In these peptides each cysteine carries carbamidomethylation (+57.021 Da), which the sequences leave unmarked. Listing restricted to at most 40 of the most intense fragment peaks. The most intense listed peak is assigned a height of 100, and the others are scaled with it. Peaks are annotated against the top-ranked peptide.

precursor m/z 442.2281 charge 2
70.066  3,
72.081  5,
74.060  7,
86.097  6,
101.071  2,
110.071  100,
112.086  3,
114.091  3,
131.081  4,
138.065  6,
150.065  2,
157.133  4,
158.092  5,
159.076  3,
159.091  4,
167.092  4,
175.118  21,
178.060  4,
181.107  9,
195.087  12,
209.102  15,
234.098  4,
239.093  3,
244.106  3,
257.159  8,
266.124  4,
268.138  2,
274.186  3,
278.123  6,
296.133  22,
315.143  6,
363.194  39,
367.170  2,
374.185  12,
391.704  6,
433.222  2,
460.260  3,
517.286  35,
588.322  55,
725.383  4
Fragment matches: 72.081 = imm V, 74.060 = a1, 110.071 = imm H, 112.086 = imm R-NH3, 131.081 = a2, 158.092 = y1-NH3, 159.076 = b2, 159.091 = imm W, 167.092 = internal GH-CO, 175.118 = y1, 181.107 = internal HA-CO, 195.087 = internal GH, 209.102 = internal HA, 244.106 = internal GW, 257.159 = y2-NH3, 266.124 = internal GHA, 268.138 = a3, 274.186 = y2, 278.123 = b3-H2O, 296.133 = b3, 315.143 = internal AGW, 363.194 = y6²⁺, 367.170 = b4, 391.704 = y7²⁺, 433.222 = parent-H2O²⁺, 460.260 = y3, 517.286 = y4, 588.322 = y5, 725.383 = y6
Best candidate: TGHAGWVR, probability 0.99
PTMs: none | Monoisotopic mass: 882.4460 Da | Backbone bonds with an ion: 7 of 7 | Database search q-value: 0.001 | From protein: Uncharacterized protein (NITMOv2_3628, A0A0K2GGD6) | Cleavage: one end was not made by the enzyme | Stretches of unproven order: none

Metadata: Sample: Nitrospira moscoviensis. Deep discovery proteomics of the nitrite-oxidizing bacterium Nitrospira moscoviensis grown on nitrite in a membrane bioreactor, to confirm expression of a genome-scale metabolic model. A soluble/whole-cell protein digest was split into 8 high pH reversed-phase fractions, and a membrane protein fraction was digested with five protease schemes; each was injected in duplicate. Sample details: run type: fraction series; strain: M-1; genome: NZ_CP011801.1; material: cells; medium: NOB mineral salts medium with nitrite; setting: membrane bioreactor, steady state; extract: soluble protein fraction, high pH reversed-phase fractionated; fraction: high pH fraction 6. The enzyme used for digestion was trypsin. Tandem mass spectra were obtained on Q Exactive.